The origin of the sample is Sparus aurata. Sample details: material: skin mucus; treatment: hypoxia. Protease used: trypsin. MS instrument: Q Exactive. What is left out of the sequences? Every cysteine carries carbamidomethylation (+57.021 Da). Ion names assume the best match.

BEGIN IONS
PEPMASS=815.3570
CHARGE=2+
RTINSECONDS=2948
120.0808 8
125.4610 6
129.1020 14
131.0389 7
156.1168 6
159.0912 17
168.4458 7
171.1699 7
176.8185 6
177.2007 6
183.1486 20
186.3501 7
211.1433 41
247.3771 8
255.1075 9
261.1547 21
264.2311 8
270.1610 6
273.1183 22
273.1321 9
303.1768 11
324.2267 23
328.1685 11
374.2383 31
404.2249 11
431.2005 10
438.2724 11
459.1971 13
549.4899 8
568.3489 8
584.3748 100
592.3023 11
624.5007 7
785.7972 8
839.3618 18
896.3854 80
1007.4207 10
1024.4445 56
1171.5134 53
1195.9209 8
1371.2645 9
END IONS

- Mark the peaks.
  120.08,immonium F
159.09,immonium W
255.11,b3-H2O
273.12,b3
303.18,y2
404.22,y3
431.20,a4
459.20,b4
592.30,y5
839.36,y7
896.39,y8
1007.42,y9-NH3
1024.44,y9
1171.51,y10

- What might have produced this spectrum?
  ASNWFQGSCSTTQR
Match confidence: confident
Competing matches: none

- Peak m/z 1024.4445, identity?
  Assignment for m/z 1024.4445: y9, i.e. the last 9 residues (QGSCSTTQR), charge 1+.

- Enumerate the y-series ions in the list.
  y2, y3, y5, y7, y8, y9 and y10.

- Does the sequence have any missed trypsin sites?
  No, none.

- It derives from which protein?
  F5/8 type C domain-containing protein (A0A671TNG7), residues 51 to 64 (not unique: other genes encoding it, 2).